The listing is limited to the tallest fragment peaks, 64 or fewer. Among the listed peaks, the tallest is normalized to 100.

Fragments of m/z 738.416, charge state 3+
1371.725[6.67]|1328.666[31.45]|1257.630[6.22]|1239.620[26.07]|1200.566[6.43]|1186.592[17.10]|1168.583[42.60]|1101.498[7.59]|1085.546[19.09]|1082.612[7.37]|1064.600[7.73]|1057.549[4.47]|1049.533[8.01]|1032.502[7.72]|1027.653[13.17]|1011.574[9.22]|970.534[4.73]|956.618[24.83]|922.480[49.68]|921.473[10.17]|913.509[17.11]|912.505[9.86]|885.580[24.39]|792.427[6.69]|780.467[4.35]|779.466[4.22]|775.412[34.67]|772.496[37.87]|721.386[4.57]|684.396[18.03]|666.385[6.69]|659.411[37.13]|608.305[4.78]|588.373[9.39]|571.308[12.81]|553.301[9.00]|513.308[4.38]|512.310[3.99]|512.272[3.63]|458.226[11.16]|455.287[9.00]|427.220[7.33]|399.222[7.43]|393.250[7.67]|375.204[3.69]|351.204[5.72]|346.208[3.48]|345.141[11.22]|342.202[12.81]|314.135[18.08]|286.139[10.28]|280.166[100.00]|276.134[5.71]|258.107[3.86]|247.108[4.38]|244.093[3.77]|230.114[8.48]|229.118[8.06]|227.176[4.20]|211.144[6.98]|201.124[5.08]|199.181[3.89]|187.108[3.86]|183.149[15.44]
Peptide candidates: {"RFVLSGDFYTAAILANTIIK": 0.90}
Mods: none
Chemical formula: C104H165N25O28
Explained intensity: 47%
Bonds covered: 9 of 19
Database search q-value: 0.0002
Measured neutral mass: 2212.226 Da
Residues the ladder does not order: R1-D7, N16-K20
Annotation: y5+ 588.373, y6+ 659.411, y7+ 772.496, y8+ 885.580, y9+ 956.618, y10+ 1027.653, b7+ 775.412, b8+ 922.480, b9+ 1085.546, b10+ 1186.592, b11+ 1257.630, b12+ 1328.666, b13++ 721.386, b10-H2O+ 1168.583, b11-H2O+ 1239.620, a9+ 1057.549, int(IL-CO) 199.181, int(LS) 201.124, int(IL) 227.176

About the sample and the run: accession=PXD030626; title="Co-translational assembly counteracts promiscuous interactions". The analysed material came from Saccharomyces cerevisiae. Recorded for this sample: material: affinity pull-down eluate. Proteins were digested with trypsin. Which instrument? Orbitrap Fusion Lumos. The peak lists were processed by MaxQuant, which moves fragments of known charge to their 1+ m/z.